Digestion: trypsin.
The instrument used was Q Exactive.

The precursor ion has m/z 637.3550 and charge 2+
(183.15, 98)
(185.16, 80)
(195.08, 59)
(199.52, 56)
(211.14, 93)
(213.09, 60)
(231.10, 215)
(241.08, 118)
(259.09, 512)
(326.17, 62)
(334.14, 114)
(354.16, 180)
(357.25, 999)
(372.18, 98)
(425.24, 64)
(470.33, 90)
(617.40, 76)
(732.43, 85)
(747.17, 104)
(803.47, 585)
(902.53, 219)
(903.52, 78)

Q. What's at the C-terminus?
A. Lysine, symbol K.

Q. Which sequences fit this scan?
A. EELVADFLPLK
Match probability: 99%

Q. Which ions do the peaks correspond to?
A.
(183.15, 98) int(LP-CO)
(185.16, 80) ?
(195.08, 59) ?
(199.52, 56) ?
(211.14, 93) int(LP)
(213.09, 60) ?
(231.10, 215) a2
(241.08, 118) b2-H2O
(259.09, 512) b2
(326.17, 62) ?
(334.14, 114) int(ADF)
(354.16, 180) b3-H2O
(357.25, 999) y3
(372.18, 98) b3
(425.24, 64) ?
(470.33, 90) y4
(617.40, 76) y5
(732.43, 85) y6
(747.17, 104) ?
(803.47, 585) y7
(902.53, 219) y8
(903.52, 78) ?